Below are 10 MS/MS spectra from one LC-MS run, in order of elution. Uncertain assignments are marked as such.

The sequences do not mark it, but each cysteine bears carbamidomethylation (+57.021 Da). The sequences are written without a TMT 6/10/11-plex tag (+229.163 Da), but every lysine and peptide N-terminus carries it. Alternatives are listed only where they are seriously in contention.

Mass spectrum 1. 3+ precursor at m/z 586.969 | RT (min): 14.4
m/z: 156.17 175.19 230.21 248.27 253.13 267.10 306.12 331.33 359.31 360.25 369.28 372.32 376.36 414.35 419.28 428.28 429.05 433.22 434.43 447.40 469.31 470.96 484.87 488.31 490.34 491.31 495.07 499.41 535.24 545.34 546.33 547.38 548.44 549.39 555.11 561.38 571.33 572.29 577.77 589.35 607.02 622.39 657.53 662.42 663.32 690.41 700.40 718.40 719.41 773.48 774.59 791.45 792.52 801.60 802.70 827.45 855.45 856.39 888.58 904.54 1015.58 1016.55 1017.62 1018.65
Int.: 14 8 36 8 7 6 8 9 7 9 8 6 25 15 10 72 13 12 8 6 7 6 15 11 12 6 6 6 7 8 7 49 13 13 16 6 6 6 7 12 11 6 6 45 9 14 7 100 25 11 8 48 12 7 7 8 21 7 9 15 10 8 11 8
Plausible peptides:
1) EETEHLEN[+0.9840]GNK: fairly confident
Molecular formula: C68[13C]8H121N17[15N]2O28 | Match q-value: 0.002 | Protein's organism: Homo sapiens
Fragment assignments: {"a1": 331.33, "y1": 376.36, "b5 2+": 428.28, "b6 2+": 484.87, "b2": 488.31, "y2": 490.34, "y3": 547.38, "y3 13C": 548.44, "a3": 561.38, "b3-H2O": 571.33, "b3": 589.35, "b8 2+": 607.02, "y4": 662.42, "y4 13C": 663.32, "a4": 690.41, "b4-H2O": 700.40, "b4": 718.40, "b4 13C": 719.41, "y5-H2O": 773.48, "y5": 791.45, "y5 13C": 792.52, "b5": 855.45, "b5 13C": 856.39, "y6": 904.54}

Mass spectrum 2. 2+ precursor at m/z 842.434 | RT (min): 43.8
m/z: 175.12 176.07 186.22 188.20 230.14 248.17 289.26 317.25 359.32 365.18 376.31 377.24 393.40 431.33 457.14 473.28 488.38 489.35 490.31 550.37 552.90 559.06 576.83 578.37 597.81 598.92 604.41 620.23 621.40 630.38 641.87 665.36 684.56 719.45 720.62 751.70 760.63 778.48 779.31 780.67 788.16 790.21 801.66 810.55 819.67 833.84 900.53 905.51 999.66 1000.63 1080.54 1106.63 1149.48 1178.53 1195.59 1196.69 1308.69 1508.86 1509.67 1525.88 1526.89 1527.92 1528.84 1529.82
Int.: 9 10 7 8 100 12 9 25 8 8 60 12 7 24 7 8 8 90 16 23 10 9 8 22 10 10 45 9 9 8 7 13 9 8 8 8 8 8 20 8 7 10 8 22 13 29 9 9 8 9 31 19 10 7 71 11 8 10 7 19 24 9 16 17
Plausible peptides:
1) SNFSNS[+27.9949]ADDIK: fairly confident
Molecular formula: C66[13C]8H116N16[15N]2O26 | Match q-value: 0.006 | Protein's organism: Homo sapiens
Fragment assignments: {"a1": 289.26, "b1": 317.25, "y1-NH3": 359.32, "y1": 376.31, "y1 13C": 377.24, "b2": 431.33, "y2": 489.35, "y2 13C": 490.31, "a3": 550.37, "b3": 578.37, "y3": 604.41, "b4": 665.36, "y10 2+": 684.56, "y4": 719.45, "b5": 779.31, "y6": 905.51, "b8": 1080.54, "y8": 1106.63, "b9-NH3": 1178.53, "b9": 1195.59, "b9 13C": 1196.69, "b10": 1308.69}

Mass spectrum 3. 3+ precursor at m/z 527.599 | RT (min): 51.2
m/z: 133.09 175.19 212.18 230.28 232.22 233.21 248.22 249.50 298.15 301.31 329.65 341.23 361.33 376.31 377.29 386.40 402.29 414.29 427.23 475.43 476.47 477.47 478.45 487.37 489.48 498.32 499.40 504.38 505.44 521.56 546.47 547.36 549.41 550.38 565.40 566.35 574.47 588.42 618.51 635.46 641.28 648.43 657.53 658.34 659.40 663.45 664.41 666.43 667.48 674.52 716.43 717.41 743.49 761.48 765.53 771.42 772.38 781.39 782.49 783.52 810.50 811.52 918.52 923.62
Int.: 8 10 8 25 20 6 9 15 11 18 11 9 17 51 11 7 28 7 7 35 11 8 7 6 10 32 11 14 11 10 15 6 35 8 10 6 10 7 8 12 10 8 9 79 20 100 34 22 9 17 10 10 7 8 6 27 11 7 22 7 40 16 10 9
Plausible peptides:
1) ATFNFLCHEGR: confident
Molecular formula: C67[13C]4H106N19[15N]O19S | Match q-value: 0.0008 | Protein's organism: Homo sapiens
Fragment assignments: {"y1": 175.19, "y2": 232.22, "b1": 301.31, "y5 2+": 329.65, "y3": 361.33, "y6 2+": 386.40, "b2": 402.29, "y4": 498.32, "y4 13C": 499.40, "b3": 549.41, "b3 13C": 550.38, "a4": 635.46, "y5-NH3 or y10 2+": 641.28, "y5": 658.34, "y5 13C": 659.40, "b4": 663.45, "b4 13C": 664.41, "b9-H2O 2+": 666.43, "y6": 771.42, "y6 13C": 772.38, "b5": 810.50, "b5 13C": 811.52, "y7": 918.52, "b6": 923.62}

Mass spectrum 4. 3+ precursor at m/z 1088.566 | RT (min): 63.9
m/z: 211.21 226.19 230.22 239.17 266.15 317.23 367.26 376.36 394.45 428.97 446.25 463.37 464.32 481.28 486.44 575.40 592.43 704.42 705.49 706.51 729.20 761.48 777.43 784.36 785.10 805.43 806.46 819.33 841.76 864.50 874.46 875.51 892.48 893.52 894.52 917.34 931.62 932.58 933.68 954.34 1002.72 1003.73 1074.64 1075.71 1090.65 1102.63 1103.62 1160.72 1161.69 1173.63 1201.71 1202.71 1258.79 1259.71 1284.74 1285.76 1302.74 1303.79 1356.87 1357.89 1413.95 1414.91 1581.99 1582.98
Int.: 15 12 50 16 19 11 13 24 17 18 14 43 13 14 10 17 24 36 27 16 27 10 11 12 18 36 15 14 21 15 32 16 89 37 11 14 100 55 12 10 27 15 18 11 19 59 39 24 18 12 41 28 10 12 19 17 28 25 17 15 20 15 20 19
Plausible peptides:
1) SEEETSPLVTHQNPAGPVASAPELESK selected as M+1: fairly confident
Molecular formula: C135[13C]8H230N34[15N]2O50 | Protein's organism: Homo sapiens
Fragment assignments: {"b1": 317.23, "y1": 376.36, "b2": 446.25, "y2": 463.37, "y2 13C": 464.32, "b3": 575.40, "y3": 592.43, "b4": 704.42, "y4": 705.49, "y4 13C": 706.51, "a5": 777.43, "b5": 805.43, "b5 13C": 806.46, "b13 2+": 841.76, "a6": 864.50, "b6-H2O": 874.46, "b6-H2O 13C": 875.51, "b6": 892.48, "b6 13C": 893.52, "y6": 931.62, "y6 13C": 932.58, "b16 2+": 954.34, "y7 or b17 2+": 1002.72, "a8": 1074.64, "b8": 1102.63, "b8 13C": 1103.62, "y9": 1160.72, "y9 13C": 1161.69, "b9": 1201.71, "b9 13C": 1202.71, "y10": 1259.71, "b10-H2O": 1284.74, "b10-H2O 13C": 1285.76, "b10": 1302.74, "b10 13C": 1303.79, "y11": 1356.87, "y11 13C": 1357.89, "y12": 1413.95, "y12 13C": 1414.91, "y14": 1581.99, "y14 13C": 1582.98}

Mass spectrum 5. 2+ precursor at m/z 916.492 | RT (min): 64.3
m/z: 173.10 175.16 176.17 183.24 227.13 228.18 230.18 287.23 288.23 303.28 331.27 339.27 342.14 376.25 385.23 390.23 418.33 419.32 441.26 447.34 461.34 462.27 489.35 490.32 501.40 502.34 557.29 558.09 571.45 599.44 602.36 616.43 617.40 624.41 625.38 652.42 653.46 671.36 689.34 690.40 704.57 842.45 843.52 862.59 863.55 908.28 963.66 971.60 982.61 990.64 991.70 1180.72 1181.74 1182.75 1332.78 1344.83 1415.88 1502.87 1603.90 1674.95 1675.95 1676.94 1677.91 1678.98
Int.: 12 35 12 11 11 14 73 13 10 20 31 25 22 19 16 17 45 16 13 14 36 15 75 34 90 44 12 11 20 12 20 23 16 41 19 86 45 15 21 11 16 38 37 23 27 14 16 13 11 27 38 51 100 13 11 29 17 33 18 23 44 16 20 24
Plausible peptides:
1) TSAYPLQPEDVNLR: confident
Molecular formula: C78[13C]4H131N20[15N]O26 | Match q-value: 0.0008 | Protein's organism: Homo sapiens
Fragment assignments: {"y1": 175.16, "y2": 288.23, "a1": 303.28, "b1": 331.27, "y3-NH3": 385.23, "a2": 390.23, "b2": 418.33, "b2 13C": 419.32, "a3": 461.34, "b3": 489.35, "y4": 501.40, "y5-NH3": 599.44, "y5": 616.43, "a4": 624.41, "b4": 652.42, "b4 13C": 653.46, "y7": 842.45, "b6": 862.59, "b7": 990.64, "y10": 1180.72}

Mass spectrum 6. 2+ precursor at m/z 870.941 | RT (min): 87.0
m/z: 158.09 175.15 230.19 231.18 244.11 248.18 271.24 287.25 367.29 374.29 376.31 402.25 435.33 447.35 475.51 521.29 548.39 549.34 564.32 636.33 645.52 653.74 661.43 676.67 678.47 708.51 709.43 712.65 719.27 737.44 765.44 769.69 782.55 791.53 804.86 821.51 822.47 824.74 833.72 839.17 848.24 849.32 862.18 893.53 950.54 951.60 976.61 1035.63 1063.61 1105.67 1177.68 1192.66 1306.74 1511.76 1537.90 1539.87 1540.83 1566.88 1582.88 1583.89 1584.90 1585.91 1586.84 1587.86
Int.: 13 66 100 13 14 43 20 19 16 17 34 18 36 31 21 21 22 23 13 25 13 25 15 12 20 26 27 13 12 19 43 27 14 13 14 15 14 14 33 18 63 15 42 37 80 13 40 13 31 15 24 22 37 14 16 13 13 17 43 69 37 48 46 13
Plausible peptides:
1) GS[+27.9949]FSEQGINEFLR: leaning
2) GSFS[+27.9949]EQGINEFLR: doubtful
Protein's organism: Homo sapiens
Fragment assignments (first sequence): {"y1-NH3": 158.09, "y1": 175.15, "y2-NH3": 271.24, "b1": 287.25, "a2": 374.29, "b2": 402.25, "y3": 435.33, "a3": 521.29, "b3": 549.34, "y4": 564.32, "b4": 636.33, "y5-NH3 or y11-H2O 2+": 661.43, "y5": 678.47, "a5": 737.44, "b5": 765.44, "y6": 791.53, "precursor-H2O 2+": 862.18, "b6": 893.53, "b7": 950.54, "b7 13C": 951.60, "y8": 976.61, "a8": 1035.63, "b8": 1063.61, "y9": 1105.67, "b9": 1177.68, "y10": 1192.66, "b10": 1306.74, "b12": 1566.88}

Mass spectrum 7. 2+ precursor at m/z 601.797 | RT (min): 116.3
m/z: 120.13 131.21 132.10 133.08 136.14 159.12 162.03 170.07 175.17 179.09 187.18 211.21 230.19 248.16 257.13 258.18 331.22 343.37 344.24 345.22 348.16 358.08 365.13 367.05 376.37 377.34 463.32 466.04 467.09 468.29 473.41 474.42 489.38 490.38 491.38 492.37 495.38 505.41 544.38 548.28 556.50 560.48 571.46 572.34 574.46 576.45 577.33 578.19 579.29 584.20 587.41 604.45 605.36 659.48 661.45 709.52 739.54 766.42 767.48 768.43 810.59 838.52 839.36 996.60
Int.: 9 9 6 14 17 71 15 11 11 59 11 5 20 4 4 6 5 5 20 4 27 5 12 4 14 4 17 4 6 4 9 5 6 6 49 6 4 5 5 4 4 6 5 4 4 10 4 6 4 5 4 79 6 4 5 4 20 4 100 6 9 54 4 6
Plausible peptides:
1) NFLYAWC: confident
Molecular formula: C55[13C]4H80N11[15N]O13S | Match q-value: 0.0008 | Protein's organism: Homo sapiens
Fragment assignments: {"imm F": 120.13, "imm Y": 136.14, "imm W": 159.12, "y1-NH3": 162.03, "y1": 179.09, "b1": 344.24, "y2-NH3": 348.16, "y2": 365.13, "a2": 463.32, "b2-H2O": 473.41, "b2": 491.38, "b2 13C": 492.37, "a3": 576.45, "b3-NH3": 587.41, "b3": 604.45, "b3 13C": 605.36, "b4": 767.48, "b4 13C": 768.43, "b5": 838.52, "b5 13C": 839.36, "a6": 996.60}

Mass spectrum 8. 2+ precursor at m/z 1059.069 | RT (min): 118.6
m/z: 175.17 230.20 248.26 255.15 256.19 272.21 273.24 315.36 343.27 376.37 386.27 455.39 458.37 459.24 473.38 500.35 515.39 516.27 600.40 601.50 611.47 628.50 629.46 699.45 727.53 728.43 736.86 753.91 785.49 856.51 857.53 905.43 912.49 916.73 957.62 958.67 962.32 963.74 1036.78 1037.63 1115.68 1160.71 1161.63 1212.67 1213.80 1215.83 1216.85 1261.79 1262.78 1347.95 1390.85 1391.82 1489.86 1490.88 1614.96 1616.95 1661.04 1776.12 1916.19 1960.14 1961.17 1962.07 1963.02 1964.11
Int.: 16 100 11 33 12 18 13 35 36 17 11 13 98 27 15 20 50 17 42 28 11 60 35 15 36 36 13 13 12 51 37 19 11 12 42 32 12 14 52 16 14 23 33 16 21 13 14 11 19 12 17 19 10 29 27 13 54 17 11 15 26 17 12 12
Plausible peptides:
1) LDGLVETPTGYIES[+27.9949]LPR: fairly confident
Molecular formula: C92[13C]4H154N21[15N]O31 | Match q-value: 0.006 | Protein's organism: Homo sapiens
Fragment assignments: {"y1": 175.17, "y2": 272.21, "a1": 315.36, "b1": 343.27, "b2": 458.37, "b2 13C": 459.24, "y4": 500.35, "b3": 515.39, "b3 13C": 516.27, "a4": 600.40, "y5-H2O or b4-NH3": 611.47, "b4": 628.50, "a5": 699.45, "b5": 727.53, "b6": 856.51, "y7": 905.43, "b7": 957.62, "b7 13C": 958.67, "y10": 1160.71, "b10": 1212.67, "y11": 1261.79, "y12": 1390.85, "y12 13C": 1391.82, "y13": 1489.86}

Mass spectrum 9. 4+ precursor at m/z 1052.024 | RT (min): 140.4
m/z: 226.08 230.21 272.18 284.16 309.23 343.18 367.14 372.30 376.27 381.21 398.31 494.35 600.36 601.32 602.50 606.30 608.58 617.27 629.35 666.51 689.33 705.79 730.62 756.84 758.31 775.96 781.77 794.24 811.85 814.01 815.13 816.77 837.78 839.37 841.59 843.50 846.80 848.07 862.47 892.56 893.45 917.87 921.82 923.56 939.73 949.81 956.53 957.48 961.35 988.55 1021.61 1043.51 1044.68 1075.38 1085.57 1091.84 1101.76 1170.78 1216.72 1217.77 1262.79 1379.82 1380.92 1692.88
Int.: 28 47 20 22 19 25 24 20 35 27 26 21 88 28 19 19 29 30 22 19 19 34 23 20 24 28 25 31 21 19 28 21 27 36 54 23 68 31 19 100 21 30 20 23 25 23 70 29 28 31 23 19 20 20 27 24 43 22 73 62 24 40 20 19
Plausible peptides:
1) GLAEPGSFLDYPSTEPQPGPELPPGDGALEPETPM[+15.9949]LPR selected as M+1: fairly confident
Molecular formula: C185[13C]4H288N43[15N]O62S | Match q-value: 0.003 | Protein's organism: Homo sapiens
Fragment assignments: {"y2": 272.18, "a2": 372.30, "b4": 600.36, "b4 13C": 601.32, "y5": 629.35, "b7": 841.59, "y8": 956.53, "y8 13C": 957.48, "b8": 988.55, "y9": 1085.57, "b9": 1101.76, "b10": 1216.72, "b10 13C": 1217.77, "b11": 1379.82, "b11 13C": 1380.92, "y16": 1692.88}

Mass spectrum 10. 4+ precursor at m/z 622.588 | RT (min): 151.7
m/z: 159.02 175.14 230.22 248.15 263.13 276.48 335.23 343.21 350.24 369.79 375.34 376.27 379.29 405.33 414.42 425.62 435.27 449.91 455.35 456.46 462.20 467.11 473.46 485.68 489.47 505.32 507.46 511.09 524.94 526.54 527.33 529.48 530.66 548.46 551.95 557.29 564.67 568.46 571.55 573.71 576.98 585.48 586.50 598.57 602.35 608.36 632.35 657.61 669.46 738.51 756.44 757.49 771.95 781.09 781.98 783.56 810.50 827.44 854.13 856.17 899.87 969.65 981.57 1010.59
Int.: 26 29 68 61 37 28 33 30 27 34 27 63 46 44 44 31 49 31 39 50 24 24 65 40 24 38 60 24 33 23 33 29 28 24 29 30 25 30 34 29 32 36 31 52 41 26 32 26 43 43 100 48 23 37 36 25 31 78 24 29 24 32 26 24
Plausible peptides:
1) LALAASAAAVDAGMAM[+15.9949]AGQSPVLR: tentative
2) LALAASAAAVDAGM[+15.9949]AMAGQSPVLR: doubtful
Protein's organism: Homo sapiens
Fragment assignments (first sequence): {"y1": 175.14, "b1": 343.21, "y6 2+": 350.24, "b2 or y8 2+": 414.42, "b3": 527.33, "y5": 571.55, "b4": 598.57, "y12-H2O 2+": 608.36, "b5": 669.46, "y7 or b6": 756.44, "y8 or b7": 827.44, "b9": 969.65}

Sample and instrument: The sample was obtained from Homo sapiens. Proteolytic enzyme: trypsin. Note that the data were acquired on Orbitrap Fusion with HCD fragmentation. Low-resolution MS/MS; allow 0.5 m/z on fragment masses.